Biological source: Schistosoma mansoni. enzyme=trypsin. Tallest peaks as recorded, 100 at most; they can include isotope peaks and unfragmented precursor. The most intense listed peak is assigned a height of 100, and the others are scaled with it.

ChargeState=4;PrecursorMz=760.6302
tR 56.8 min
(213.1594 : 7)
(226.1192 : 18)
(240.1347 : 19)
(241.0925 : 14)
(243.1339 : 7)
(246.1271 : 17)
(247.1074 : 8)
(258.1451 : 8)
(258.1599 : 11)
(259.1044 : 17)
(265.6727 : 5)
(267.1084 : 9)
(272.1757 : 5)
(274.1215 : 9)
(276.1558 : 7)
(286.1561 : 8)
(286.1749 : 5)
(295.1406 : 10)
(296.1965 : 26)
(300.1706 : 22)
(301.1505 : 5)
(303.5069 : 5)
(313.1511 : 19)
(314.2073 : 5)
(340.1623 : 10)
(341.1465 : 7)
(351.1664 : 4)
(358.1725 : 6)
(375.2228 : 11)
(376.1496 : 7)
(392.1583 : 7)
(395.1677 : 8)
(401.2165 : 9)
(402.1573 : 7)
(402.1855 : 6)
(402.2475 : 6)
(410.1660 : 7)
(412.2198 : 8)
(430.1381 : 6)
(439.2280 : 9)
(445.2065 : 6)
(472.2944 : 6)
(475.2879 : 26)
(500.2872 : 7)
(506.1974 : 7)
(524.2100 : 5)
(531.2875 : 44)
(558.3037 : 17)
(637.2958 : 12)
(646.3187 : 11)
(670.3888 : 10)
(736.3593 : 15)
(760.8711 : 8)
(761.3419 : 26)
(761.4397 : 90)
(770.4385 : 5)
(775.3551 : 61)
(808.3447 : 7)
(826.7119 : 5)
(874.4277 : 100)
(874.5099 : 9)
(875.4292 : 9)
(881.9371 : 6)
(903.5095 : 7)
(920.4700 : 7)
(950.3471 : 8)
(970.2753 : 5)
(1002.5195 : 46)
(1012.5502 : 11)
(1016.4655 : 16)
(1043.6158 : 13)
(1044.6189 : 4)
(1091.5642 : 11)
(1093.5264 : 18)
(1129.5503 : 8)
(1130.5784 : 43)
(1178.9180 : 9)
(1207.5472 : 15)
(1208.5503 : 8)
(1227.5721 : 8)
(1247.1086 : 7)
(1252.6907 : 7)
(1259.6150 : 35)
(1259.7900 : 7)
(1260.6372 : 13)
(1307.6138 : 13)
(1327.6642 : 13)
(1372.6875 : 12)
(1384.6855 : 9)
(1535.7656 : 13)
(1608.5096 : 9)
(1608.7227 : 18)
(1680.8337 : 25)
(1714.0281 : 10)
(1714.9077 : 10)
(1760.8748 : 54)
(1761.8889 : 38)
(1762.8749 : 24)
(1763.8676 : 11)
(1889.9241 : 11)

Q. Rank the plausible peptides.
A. SVGNSVVIEQHEPQYLEQKVEDELNR
P(correct): 99%

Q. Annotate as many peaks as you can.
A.
y3 402.2475
y4 531.2875
y5 646.3187
y6 775.3551
y7 874.4277
y8 1002.5195
y9 1130.5784
y10 1259.6150
y11 1372.6875
y12 1535.7656
y14 1760.8748
y15 1889.9241
b4 358.1725
b5 445.2065
b3-H2O 226.1192
b4-H2O 340.1623
b4-NH3 341.1465
b16-H2O^2+ 881.9371
internal-GNS-H2O 241.0925
internal-GNS 259.1044
internal-SVV 286.1749
internal-NSV 301.1505
internal-EQH 395.1677
internal-EQHE 524.2100
y7 M+1 875.4292
y14 M+1 1761.8889